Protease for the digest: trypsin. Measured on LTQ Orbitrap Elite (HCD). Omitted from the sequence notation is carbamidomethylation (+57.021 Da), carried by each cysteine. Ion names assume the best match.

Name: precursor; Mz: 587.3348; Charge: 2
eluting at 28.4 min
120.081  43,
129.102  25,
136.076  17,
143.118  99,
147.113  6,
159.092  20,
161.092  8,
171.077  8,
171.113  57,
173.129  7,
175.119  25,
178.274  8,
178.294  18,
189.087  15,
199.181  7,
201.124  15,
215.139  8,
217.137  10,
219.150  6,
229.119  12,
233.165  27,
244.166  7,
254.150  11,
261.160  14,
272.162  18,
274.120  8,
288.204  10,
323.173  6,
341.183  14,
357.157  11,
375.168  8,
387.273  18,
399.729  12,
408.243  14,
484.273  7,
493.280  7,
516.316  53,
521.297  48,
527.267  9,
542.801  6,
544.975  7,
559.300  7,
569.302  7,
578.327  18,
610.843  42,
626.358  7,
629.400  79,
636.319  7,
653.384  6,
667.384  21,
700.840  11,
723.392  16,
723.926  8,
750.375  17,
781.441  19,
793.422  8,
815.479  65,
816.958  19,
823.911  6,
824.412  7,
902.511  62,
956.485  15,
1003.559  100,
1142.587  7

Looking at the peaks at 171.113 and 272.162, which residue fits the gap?
A difference of 101.049 is observed; it matches threonine (T), residue mass 101.048.

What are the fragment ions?
y(1) +R (175.119) | y(2) +L (288.204) | y(3) +V (387.273) | y(4) +E (516.316) | y(5) +L (629.400) | y(6) +W (815.479) | y(6)++ (408.243) | y(7) +S (902.511) | y(8) +T (1003.559) | b(2) +AV (171.113) | b(3) +T (272.162) | y(6)-NH3++ (399.729) | y(8)-H2O++ (493.280) | b(3)-H2O (254.150) | b(4)-H2O (341.183) | b(5)-H2O (527.267) | a(2) (143.118) | a(3) (244.166) | p-H2O++ (578.327) | TS-CO internal (161.092) | TS-H2O internal (171.077) | VT-CO internal (173.129) | TS internal (189.087) | VT internal (201.124) | EV internal (229.119) | SW internal (274.120) | TSW-H2O internal (357.157) | TSW internal (375.168) | imm W (159.092)

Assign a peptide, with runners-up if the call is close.
  AVTSWLEVLR [high]

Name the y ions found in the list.
y1, y2, y3, y4, y5, y6, y7 and y8.

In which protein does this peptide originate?
Protein DPCD (Dpcd, Q8BPA8), residues 2 to 11.

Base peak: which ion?
The ion y(8) gives the peak at m/z 1003.559; it corresponds to the last 8 residues (TSWLEVLR), charge 1+.